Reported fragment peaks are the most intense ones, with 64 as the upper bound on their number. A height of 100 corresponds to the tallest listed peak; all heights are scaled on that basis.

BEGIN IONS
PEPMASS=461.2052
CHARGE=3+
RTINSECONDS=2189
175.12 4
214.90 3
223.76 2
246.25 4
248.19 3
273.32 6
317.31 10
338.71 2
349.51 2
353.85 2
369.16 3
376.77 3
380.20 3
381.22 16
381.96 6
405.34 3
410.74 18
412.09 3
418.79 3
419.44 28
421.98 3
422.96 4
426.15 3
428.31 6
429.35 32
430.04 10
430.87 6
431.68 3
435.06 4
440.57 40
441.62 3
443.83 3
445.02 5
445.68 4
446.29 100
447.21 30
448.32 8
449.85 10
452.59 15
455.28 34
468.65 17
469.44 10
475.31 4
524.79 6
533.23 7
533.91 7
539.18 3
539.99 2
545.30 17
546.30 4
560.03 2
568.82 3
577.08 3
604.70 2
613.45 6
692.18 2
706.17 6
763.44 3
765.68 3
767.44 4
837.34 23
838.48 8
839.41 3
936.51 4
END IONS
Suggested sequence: M[+15.9949]SHYGNMVEAAR, high, 98%
Monoisotopic mass: 1380.5915 Da | Precursor error: +1.7 ppm | Intensity explained: 50% | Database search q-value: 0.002 | Measured neutral mass: 1380.594 Da
Peak assignments: 175.12 y1 | 246.25 y2 | 317.31 y3 | 446.29 y4 | 545.30 y5 | 338.71 y6(2+) | 353.85 b6(2+) | 837.34 b7 | 419.44 b7(2+) | 936.51 b8 | 468.65 b8(2+) | 533.23 b9(2+) | 568.82 b10(2+) | 455.28 prec-18(3+) | 447.21 y4 13C | 546.30 y5 13C | 838.48 b7 13C

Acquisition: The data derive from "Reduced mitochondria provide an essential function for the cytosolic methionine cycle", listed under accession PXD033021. Sample species: Paratrimastix pyriformis. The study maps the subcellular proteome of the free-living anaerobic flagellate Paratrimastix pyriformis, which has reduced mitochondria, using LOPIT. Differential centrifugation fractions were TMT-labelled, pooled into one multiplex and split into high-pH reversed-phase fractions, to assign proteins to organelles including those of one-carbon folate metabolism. Sample conditions: material: cells; tmt channels: differential centrifugation subcellular fractions (LOPIT). Digestion protease: trypsin. Instrument: Orbitrap Fusion (fragmentation by CID). Fragment tolerance: 0.5 m/z.